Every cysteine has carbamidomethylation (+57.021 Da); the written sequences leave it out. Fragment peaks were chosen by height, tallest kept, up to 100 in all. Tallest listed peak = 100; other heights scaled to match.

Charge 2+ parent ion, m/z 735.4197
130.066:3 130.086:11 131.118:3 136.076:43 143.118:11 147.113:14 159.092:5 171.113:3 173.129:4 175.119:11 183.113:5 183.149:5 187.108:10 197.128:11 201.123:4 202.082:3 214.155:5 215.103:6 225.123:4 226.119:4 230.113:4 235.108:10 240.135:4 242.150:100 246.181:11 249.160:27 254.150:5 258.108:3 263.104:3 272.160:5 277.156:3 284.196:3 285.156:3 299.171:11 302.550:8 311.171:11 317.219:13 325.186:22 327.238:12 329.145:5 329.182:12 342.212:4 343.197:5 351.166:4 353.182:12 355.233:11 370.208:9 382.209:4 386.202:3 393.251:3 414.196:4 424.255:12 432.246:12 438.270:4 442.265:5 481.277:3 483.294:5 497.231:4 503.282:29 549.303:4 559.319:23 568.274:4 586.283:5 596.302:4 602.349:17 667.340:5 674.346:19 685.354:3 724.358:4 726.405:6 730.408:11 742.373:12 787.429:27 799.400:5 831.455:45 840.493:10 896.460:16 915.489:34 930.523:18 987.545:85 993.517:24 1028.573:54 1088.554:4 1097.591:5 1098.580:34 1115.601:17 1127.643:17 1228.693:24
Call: AGILQGVTQVADAVK - 0.99
PTMs: none
Theoretical neutral mass: 1468.8249 Da
Precursor mass error: -0.1 ppm
Intensity explained: 51%
Backbone bonds with an ion: 12 of 14
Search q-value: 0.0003
Protein match: Chaperonin CPN60-like 2, mitochondrial (KK1_000512, A0A151SHS9)
Location: 40-54
Neutral mass: 1468.825 Da
Order taken from the database: A1-I3
Fragment matches: 130.086 y1-NH3, 143.118 internal GI-CO, 147.113 y1, 171.113 internal GI, 173.129 internal VT-CO, 183.113 internal VT-H2O, 201.123 internal VT, 214.155 a3, 230.113 internal TQ, 242.150 b3, 246.181 y2, 258.108 internal ADA, 284.196 internal GIL, 285.156 internal QGV, 299.171 internal LQG, 311.171 internal VTQ-H2O, 317.219 y3, 327.238 a4, 329.182 internal VTQ, 355.233 b4, 386.202 internal QGVT, 414.196 internal QVAD, 432.246 y4, 483.294 b5, 503.282 y5, 549.303 y11-H2O++, 602.349 y6, 726.405 parent-H2O++, 730.408 y7, 831.455 y8, 930.523 y9, 987.545 y10, 1097.591 y11-H2O, 1098.580 y11-NH3, 1115.601 y11, 1228.693 y12

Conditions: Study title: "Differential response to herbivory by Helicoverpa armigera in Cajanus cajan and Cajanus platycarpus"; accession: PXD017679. The material is from Cajanus cajan. Recorded for this sample: material: leaf. Protease: trypsin. Mass spectrometer used: Q Exactive HF.